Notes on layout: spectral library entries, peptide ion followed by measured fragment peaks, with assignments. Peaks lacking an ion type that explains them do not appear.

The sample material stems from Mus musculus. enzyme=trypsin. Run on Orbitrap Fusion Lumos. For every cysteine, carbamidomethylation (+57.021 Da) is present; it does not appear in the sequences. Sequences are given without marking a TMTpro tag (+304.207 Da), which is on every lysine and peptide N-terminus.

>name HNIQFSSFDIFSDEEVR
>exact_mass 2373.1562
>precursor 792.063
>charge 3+
(101.071) 17 [Q immonium]
(120.081) 35 [F immonium]
(175.120) 29 [y1]
(207.114) 6 [int(FS-28)]
(221.642) 20 [b1^2]
(235.108) 7 [int(FS)]
(274.189) 18 [y2]
(278.663) 100 [b2^2]
(305.216) 8 [cleaved tag]
(335.205) 38 [b3^2]
(350.136) 8 [int(SFD)]
(390.721) 8 [b4-17^2]
(399.235) 41 [b4^2]
(403.232) 5 [y3]
(414.280) 10 [a1]
(442.276) 47 [b1]
(472.770) 6 [b5^2]
(507.281) 6 [b6-18^2]
(528.324) 5 [a2]
(532.276) 25 [y4]
(556.319) 54 [b2]
(641.414) 13 [a3]
(647.304) 6 [y5]
(669.404) 42 [b3]
(734.334) 22 [y6]
(797.461) 13 [b4]
(881.403) 37 [y7]
(994.485) 22 [y8]
(1109.517) 18 [y9]
(1343.616) 10 [y11]
(1430.642) 9 [y12]
Estimated confidence: confident, 99%

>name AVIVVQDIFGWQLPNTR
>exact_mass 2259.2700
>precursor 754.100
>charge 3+
(101.072) 8 [Q immonium]
(120.081) 13 [F immonium]
(159.092) 19 [W immonium]
(175.120) 11 [y1]
(199.143) 4 [int(VV)]
(212.105) 7 [int(PN)]
(213.162) 3 [int(VI)]
(228.135) 10 [int(VQ)]
(305.218) 4 [cleaved tag]
(315.146) 4 [int(WQ)]
(343.161) 18 [int(VQD)]
(376.253) 14 [b1]
(447.324) 4 [a2]
(470.236) 13 [y4-17]
(475.324) 39 [b2]
(487.264) 41 [y4]
(560.413) 5 [a3]
(583.321) 4 [y5-17]
(588.407) 84 [b3]
(600.350) 20 [y5]
(659.479) 5 [a4]
(687.475) 100 [b4]
(728.410) 17 [y6]
(786.546) 29 [b5]
(914.494) 11 [y7]
(971.510) 32 [y8]
(1029.633) 22 [b7]
(1118.580) 32 [y9]
(1231.677) 8 [y10]
Estimated confidence: confident, 99%